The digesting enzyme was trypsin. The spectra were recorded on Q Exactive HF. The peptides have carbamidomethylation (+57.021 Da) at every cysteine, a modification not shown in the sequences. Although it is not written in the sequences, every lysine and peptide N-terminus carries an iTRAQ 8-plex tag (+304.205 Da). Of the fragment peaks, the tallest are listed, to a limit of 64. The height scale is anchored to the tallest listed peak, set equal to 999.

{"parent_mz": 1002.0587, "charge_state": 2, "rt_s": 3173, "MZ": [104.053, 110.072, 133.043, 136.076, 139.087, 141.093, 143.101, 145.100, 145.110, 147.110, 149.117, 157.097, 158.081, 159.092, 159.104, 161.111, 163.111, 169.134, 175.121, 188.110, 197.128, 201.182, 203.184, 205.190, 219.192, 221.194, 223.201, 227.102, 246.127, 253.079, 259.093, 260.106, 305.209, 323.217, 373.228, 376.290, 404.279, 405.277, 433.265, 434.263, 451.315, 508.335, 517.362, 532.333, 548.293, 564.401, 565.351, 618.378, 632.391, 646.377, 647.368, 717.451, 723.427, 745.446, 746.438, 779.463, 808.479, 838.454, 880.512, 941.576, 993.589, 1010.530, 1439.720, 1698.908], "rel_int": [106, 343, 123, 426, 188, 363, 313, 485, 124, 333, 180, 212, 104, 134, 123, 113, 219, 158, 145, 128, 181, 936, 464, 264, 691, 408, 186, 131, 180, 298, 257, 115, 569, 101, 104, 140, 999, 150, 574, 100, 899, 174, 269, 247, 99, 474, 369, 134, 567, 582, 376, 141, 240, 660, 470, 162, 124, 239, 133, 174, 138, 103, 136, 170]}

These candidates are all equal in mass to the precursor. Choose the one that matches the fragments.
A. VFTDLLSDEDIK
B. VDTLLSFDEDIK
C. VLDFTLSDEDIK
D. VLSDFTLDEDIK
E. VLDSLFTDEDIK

C, which is VLDFTLSDEDIK.

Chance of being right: 0.99
Annotated peaks:
376.290 → a1
404.279 → b1
451.315 → y1
517.362 → b2
564.401 → y2
632.391 → b3
779.463 → b4
808.479 → y4
880.512 → b5
993.589 → b6
1010.530 → y6
1439.720 → b10